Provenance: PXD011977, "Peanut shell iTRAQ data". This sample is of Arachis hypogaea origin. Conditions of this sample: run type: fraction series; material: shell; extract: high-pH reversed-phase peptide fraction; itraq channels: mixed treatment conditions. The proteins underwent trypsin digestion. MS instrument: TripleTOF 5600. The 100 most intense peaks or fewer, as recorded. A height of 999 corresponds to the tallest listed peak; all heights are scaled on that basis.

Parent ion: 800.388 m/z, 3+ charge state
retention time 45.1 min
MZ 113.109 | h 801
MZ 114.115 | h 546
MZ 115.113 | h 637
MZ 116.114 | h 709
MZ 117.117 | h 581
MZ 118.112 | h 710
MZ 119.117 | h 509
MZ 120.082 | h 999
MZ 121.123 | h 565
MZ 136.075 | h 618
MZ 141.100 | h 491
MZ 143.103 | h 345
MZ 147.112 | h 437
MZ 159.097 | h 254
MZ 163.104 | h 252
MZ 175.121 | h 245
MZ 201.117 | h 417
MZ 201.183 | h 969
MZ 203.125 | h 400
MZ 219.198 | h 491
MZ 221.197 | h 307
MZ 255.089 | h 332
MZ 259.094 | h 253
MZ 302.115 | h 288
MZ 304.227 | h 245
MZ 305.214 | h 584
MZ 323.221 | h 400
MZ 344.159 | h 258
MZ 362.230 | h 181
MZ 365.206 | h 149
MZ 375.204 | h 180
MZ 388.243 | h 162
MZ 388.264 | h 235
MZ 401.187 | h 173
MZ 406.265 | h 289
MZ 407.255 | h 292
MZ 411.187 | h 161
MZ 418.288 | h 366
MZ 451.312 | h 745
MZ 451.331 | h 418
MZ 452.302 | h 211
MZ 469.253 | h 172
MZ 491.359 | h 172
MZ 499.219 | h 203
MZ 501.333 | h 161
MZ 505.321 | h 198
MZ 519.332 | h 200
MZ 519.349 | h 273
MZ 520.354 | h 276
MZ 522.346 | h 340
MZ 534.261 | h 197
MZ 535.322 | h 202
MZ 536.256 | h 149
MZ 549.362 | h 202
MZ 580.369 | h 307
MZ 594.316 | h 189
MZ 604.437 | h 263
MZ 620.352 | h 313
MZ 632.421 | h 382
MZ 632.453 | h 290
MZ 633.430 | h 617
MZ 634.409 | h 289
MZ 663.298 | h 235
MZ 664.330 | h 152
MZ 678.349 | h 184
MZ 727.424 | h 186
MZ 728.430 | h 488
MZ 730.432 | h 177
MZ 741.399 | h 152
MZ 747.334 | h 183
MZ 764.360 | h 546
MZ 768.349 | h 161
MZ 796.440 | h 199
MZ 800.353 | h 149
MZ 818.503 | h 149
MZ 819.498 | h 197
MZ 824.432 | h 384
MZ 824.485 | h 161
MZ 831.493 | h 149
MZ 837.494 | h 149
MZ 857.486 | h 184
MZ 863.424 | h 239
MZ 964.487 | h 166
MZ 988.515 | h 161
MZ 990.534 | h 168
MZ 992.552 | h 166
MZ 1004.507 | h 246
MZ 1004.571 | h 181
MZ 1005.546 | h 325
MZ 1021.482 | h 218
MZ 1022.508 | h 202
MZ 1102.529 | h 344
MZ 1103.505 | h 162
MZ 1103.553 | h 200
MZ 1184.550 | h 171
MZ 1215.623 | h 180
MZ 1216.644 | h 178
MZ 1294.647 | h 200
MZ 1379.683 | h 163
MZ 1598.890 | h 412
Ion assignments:
175.121 y1
534.261 y5
663.298 y6
764.360 y7
863.424 y8
964.487 y9
1021.482 y10
1184.550 y11
418.288 b1
505.321 b2
620.352 b3
824.432 b5
1102.529 b7
1215.623 b8
747.334 y7-NH3
136.075 immonium Y
305.214 intact tag
113.109 tag reporter
114.115 tag reporter
115.113 tag reporter
116.114 tag reporter
117.117 tag reporter
118.112 tag reporter
119.117 tag reporter
Rank 1: [+304.2054]-ISDGFYDLYGTVTESNSAR
Est. probability: 99%
Elemental formula: C98[13C]7H159N26[15N]O37
Monoisotopic mass: 2398.1595 Da
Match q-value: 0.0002